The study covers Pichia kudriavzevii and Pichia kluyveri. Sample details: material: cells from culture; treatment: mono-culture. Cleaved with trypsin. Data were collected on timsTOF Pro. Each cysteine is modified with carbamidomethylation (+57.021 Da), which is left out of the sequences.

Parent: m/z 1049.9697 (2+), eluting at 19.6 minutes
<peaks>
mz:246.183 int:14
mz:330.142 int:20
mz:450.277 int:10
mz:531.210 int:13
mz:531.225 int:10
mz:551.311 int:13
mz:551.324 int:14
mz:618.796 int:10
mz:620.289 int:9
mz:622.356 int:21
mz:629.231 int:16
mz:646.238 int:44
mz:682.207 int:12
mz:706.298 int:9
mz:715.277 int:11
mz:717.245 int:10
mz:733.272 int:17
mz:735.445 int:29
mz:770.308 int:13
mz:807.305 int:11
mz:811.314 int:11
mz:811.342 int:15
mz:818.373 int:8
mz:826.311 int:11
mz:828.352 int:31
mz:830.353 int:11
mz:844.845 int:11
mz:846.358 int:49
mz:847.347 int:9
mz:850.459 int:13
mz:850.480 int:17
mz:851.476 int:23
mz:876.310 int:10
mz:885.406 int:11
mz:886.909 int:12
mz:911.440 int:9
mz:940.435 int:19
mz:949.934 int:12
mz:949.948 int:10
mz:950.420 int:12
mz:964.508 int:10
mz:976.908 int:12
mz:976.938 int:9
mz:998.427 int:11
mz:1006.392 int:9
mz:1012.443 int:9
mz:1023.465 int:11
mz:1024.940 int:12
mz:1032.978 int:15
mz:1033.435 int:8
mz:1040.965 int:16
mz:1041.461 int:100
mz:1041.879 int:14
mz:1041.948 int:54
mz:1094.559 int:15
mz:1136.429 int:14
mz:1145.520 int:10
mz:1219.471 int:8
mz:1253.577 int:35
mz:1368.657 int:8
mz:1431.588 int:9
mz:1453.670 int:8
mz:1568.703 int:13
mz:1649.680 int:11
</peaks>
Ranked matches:
  SNQNSDSLCENDLATGFVK (0.99)
Calculated mass: 2097.9273 Da
Cleavages seen: 13 of 18
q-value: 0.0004
Taxon: Pichia kluyveri
Residues the ladder does not order: S1-Q3, N4-S5, G16-F17, V18-K19
Ions assigned:
<peaks>
mz:246.183 int:14 [y2]
mz:330.142 int:20 [b3]
mz:450.277 int:10 [y4]
mz:531.210 int:13 [b5]
mz:531.225 int:10 [n/a]
mz:551.311 int:13 [n/a]
mz:551.324 int:14 [y5]
mz:618.796 int:10 [n/a]
mz:620.289 int:9 [n/a]
mz:622.356 int:21 [y6]
mz:629.231 int:16 [n/a]
mz:646.238 int:44 [b6]
mz:682.207 int:12 [n/a]
mz:706.298 int:9 [n/a]
mz:715.277 int:11 [b7-H2O]
mz:717.245 int:10 [n/a]
mz:733.272 int:17 [b7]
mz:735.445 int:29 [y7]
mz:770.308 int:13 [n/a]
mz:807.305 int:11 [n/a]
mz:811.314 int:11 [n/a]
mz:811.342 int:15 [n/a]
mz:818.373 int:8 [n/a]
mz:826.311 int:11 [n/a]
mz:828.352 int:31 [b8-H2O]
mz:830.353 int:11 [n/a]
mz:844.845 int:11 [n/a]
mz:846.358 int:49 [b8]
mz:847.347 int:9 [n/a]
mz:850.459 int:13 [y8]
mz:850.480 int:17 [n/a]
mz:851.476 int:23 [n/a]
mz:876.310 int:10 [n/a]
mz:885.406 int:11 [y16 2+]
mz:886.909 int:12 [n/a]
mz:911.440 int:9 [n/a]
mz:940.435 int:19 [y17-H2O 2+]
mz:949.934 int:12 [n/a]
mz:949.948 int:10 [n/a]
mz:950.420 int:12 [n/a]
mz:964.508 int:10 [y9]
mz:976.908 int:12 [n/a]
mz:976.938 int:9 [n/a]
mz:998.427 int:11 [n/a]
mz:1006.392 int:9 [b9]
mz:1012.443 int:9 [n/a]
mz:1023.465 int:11 [n/a]
mz:1024.940 int:12 [n/a]
mz:1032.978 int:15 [n/a]
mz:1033.435 int:8 [n/a]
mz:1040.965 int:16 [prec-H2O 2+]
mz:1041.461 int:100 [prec-NH3 2+]
mz:1041.879 int:14 [n/a]
mz:1041.948 int:54 [n/a]
mz:1094.559 int:15 [n/a]
mz:1136.429 int:14 [n/a]
mz:1145.520 int:10 [n/a]
mz:1219.471 int:8 [n/a]
mz:1253.577 int:35 [y11]
mz:1368.657 int:8 [n/a]
mz:1431.588 int:9 [n/a]
mz:1453.670 int:8 [n/a]
mz:1568.703 int:13 [y14]
mz:1649.680 int:11 [b15]
</peaks>